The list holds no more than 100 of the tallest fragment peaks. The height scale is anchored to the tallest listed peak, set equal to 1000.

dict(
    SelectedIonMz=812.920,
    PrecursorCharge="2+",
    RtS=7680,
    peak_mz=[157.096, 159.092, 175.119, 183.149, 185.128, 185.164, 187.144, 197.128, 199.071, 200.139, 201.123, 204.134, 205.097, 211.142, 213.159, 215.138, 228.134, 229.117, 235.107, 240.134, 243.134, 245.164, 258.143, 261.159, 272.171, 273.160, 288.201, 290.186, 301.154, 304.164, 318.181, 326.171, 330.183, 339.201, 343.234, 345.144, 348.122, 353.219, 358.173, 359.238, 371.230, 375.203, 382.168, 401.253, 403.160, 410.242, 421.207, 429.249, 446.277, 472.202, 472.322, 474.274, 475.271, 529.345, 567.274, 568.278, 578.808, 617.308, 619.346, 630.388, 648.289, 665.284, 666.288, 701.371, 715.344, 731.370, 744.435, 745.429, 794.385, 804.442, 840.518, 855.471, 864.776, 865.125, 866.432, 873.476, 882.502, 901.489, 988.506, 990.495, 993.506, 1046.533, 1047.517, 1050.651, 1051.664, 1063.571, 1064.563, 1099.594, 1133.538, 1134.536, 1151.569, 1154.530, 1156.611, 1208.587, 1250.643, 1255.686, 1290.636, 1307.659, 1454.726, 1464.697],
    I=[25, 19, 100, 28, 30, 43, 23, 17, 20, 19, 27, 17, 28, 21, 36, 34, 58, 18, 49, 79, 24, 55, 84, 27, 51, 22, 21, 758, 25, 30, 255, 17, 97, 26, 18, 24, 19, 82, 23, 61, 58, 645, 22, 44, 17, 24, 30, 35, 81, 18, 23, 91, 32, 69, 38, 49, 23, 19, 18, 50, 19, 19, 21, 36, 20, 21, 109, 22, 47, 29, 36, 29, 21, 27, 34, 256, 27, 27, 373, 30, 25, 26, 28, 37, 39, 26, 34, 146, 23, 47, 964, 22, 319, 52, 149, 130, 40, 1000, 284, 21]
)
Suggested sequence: (cam)-LFGVYDENTGLALR (fairly high)
PTMs: carbamidomethylation on the N-terminus; Theoretical neutral mass: 1623.8257 Da; Explained intensity: 66%; Bond coverage: 13 of 13; Organism: Aquifex aeolicus; Observed mass: 1623.825 Da; Order not shown by the fragments: none
Peak labels: 1307.659 (y12); 1151.569 (y10); 290.186 (a2); 375.203 (b3); 988.506 (y9); 1454.726 (y13); 873.476 (y8); 318.181 (b2); 1250.643 (y11); 744.435 (y7); 175.119 (y1); 474.274 (b4); 446.277 (a4); 529.345 (y5); 359.238 (y3); 630.388 (y6); 1134.536 (y10-NH3); 1290.636 (y12-NH3); 185.128 (internal LA); 304.164 (internal FGV); 855.471 (y8-H2O); 205.097 (internal FG); 157.096 (internal GV); 472.322 (y4); 288.201 (y2); 617.308 (y11-NH3^2)

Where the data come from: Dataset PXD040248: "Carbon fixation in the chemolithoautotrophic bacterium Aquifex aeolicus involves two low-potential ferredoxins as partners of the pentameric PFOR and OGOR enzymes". Species sampled: Aquifex aeolicus. Conditions of this sample: strain: VF5; material: cells; medium: SME mineral medium with H2/CO2 and thiosulfate; time: late exponential phase; extract: soluble fraction. Proteolytic enzyme: trypsin. These are HCD spectra acquired on Q Exactive.